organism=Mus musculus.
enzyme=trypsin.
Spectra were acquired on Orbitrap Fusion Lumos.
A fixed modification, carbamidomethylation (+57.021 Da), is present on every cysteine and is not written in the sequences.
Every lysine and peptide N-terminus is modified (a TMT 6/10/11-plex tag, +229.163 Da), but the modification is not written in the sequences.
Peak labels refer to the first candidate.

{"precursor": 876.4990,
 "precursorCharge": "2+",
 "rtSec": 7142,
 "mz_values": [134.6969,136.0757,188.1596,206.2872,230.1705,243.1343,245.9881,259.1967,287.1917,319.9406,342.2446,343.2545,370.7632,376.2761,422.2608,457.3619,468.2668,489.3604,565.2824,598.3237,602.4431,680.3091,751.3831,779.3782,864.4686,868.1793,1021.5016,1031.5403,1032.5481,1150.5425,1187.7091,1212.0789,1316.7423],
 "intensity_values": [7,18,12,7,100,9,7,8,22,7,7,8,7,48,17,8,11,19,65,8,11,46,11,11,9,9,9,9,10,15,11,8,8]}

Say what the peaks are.
136.0757 imm(Y), 230.1705 tag ion, 243.1343 IE internal, 259.1967 a1, 287.1917 b1, 376.2761 y1, 422.2608 a2, 489.3604 y2, 565.2824 b3, 602.4431 y3, 680.3091 b4, 751.3831 a5, 779.3782 b5, 1021.5016 b7, 1150.5425 b8, 1187.7091 y8

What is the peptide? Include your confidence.
GYN(+0.98)DVIEELLK 0.98